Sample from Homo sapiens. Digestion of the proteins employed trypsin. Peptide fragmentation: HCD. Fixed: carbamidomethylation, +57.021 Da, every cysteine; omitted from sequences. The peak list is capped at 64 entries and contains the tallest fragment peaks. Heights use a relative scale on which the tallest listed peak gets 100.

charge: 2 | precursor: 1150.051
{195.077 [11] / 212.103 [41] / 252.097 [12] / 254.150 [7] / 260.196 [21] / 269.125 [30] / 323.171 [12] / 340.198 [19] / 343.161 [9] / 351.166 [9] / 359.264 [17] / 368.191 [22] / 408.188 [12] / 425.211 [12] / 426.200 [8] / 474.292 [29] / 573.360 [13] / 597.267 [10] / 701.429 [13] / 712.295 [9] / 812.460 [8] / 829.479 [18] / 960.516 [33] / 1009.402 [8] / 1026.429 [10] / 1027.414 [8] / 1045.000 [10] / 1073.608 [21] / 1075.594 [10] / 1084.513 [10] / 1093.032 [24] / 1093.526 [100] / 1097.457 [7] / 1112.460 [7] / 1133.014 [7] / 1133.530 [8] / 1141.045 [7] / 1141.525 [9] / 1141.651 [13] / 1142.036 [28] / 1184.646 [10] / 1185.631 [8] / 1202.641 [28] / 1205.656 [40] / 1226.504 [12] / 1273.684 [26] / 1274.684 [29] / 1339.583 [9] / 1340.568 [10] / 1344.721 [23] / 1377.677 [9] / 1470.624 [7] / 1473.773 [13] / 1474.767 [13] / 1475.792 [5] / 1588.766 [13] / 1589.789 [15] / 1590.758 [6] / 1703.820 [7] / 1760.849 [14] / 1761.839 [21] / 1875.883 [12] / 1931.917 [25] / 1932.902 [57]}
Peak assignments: 260.20 -> y2+, 359.26 -> y3+, 474.29 -> y4+, 573.36 -> y5+, 701.43 -> y6+, 829.48 -> y7+, 960.52 -> y8+, 1073.61 -> y9+, 1202.64 -> y10+, 1273.68 -> y11+, 1344.72 -> y12+, 1473.77 -> y13+, 1588.77 -> y14+, 1703.82 -> y15+, 1760.85 -> y16+, 1931.92 -> y18+, 1093.03 -> y21++, 212.10 -> b2+, 269.13 -> b3+, 368.19 -> b4+, 425.21 -> b5+, 1026.43 -> b11+, 1097.46 -> b12+, 1226.50 -> b13+, 1339.58 -> b14+, 1470.62 -> b15+, 812.46 -> y7-NH3+, 1184.65 -> y10-H2O+, 1185.63 -> y10-NH3+, 1084.51 -> y21-NH3++, 195.08 -> b2-NH3+, 252.10 -> b3-NH3+, 351.17 -> b4-NH3+, 408.19 -> b5-NH3+, 1009.40 -> b11-NH3+, 340.20 -> a4+, 1141.05 -> parent-H2O++, 1141.53 -> parent-NH3++, 254.15 -> internal PGV, 343.16 -> internal QVN(+0.98), 1274.68 -> y11+ isotope, 1474.77 -> y13+ isotope, 1761.84 -> y16+ isotope
Possible identities: {"NPGVGNGDDEAAELMQQVN(+0.98)VLK": "99%"}
Monoisotopic mass: 2298.0798 Da | Share of listed intensity explained: 64% | Bonds covered: 20 of 21 | Protein: Microtubule-associated protein RP/EB family member 1 (MAPRE1, Q15691) | Protein's organism: Homo sapiens | Neutral mass: 2298.087 Da | Stretches of unproven order: L21-K22